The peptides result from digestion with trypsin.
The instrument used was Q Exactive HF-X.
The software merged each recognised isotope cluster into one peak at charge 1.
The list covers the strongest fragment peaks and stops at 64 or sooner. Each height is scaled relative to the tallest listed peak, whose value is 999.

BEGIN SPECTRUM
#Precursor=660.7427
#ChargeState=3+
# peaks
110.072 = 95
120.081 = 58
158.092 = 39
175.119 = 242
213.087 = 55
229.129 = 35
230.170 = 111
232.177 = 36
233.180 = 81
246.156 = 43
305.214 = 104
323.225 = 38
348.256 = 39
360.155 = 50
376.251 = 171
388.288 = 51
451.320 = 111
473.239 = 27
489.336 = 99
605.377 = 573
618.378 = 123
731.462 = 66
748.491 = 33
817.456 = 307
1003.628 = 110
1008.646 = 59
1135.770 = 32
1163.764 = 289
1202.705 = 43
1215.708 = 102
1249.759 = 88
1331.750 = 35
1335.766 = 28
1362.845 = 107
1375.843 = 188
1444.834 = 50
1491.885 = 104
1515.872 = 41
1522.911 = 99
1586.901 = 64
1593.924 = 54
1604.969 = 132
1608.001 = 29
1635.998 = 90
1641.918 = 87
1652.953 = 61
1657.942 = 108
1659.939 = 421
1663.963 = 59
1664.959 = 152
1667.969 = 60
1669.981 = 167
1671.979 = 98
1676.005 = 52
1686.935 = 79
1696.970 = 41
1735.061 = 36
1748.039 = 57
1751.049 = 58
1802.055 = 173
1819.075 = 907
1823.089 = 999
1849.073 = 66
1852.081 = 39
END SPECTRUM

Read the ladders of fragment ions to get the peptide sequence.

Precursor m/z 660.7427, charge 3+, neutral mass 1979.206 Da.

y series (read from the C-terminus; start 19.018, water plus a proton):
y1 175.119: +156.101 = R
y2 246.156: +71.037 = A
y? 605.377: +359.221 = unidentified residues
y? 817.456: +212.079 = a gap (could be D + P, in either order)
y? 1249.759: +432.303 = K(+304.21)
y? 1362.845: +113.086 = L/I
y? 1491.885: +129.040 = E
y? 1604.969: +113.084 = L/I
Remaining mass between the last y ion and MH+: 375.24 = A with the terminal +304.21

b ladder, starting at 1.007 for a proton, read from the N-terminus:
b1 376.251: +375.244 = A with the terminal +304.21
b2 489.336: +113.085 = L/I
b3 618.378: +129.042 = E
b4 731.462: +113.084 = L/I
b5 1163.764: +432.302 = K(+304.21)
b7 1375.843: +212.079 = a gap (could be D + P, in either order)
b8 1522.911: +147.068 = F
b9 1635.998: +113.087 = L/I
b10 1735.061: +99.063 = V
Mass difference, last b ion to MH+ minus H2O: 227.14 = a gap (could be A + R, or L/I + N, or Q + V, in either order)

From these steps alone: (+304.21)-ALELK(+304.21)(212.079 Da)FLVAR. L stands for leucine or isoleucine, which have the same mass.

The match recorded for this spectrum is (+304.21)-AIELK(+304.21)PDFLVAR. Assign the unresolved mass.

PD weighs 212.080, for the gap of 212.079.
Peptide mass: 1979.206 Da (calculated).

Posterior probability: 0.99
Annotated peaks: 605.377 y5 | 817.456 y7 | 1163.764 b5 | 175.119 y1 | 1375.843 b7 | 376.251 b1 | 1604.969 y11 | 618.378 b3 | 1362.845 y9 | 305.214 tag ion | 1491.885 y10 | 489.336 b2 | 1522.911 b8 | 1635.998 b9 | 1249.759 y8 | 731.462 b4 | 120.081 imm F | 360.155 internal-PDF | 246.156 y2 | 158.092 y1-NH3 | 348.256 a1 | 1735.061 b10 | 229.129 y2-NH3 | 1135.770 a5 | 1608.001 a9 | 473.239 internal-PDFL